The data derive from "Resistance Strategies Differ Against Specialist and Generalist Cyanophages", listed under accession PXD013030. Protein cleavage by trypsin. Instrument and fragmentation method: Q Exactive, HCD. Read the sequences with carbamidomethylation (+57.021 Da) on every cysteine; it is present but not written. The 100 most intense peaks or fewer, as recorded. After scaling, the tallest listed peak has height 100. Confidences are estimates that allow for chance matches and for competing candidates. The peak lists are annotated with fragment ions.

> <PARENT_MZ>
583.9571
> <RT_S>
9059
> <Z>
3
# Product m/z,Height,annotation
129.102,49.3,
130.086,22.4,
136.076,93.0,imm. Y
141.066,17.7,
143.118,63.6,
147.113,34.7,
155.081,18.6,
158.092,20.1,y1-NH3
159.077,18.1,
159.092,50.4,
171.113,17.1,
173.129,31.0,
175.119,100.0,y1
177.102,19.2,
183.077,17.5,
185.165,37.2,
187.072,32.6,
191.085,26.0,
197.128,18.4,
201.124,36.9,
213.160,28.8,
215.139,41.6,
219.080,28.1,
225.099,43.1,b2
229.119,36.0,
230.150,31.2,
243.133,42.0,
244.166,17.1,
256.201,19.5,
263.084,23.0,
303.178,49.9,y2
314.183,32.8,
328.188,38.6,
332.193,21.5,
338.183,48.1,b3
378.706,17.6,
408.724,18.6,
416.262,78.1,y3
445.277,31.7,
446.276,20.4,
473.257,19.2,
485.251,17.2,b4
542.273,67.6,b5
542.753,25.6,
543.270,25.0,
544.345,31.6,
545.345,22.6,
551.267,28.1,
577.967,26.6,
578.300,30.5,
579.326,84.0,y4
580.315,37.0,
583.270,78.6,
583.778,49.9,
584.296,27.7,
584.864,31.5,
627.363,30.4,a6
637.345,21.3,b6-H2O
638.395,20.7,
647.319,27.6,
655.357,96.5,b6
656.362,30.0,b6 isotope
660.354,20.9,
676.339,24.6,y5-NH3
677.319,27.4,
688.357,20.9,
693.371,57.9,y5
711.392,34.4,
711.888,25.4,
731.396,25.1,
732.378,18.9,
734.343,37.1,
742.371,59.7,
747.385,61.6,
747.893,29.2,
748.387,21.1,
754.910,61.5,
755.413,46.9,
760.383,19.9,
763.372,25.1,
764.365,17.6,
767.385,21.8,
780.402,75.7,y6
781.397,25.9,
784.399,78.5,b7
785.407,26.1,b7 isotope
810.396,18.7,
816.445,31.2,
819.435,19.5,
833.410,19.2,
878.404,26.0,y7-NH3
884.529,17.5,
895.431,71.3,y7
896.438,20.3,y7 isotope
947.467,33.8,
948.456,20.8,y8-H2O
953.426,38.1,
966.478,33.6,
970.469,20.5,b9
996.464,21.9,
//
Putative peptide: SHLFGLEADSNYLQR
Chance of being right: 0.99
Calculated mass: 1748.8482 Da
Precursor mass error: +0.7 ppm
Bonds covered: 13 of 14
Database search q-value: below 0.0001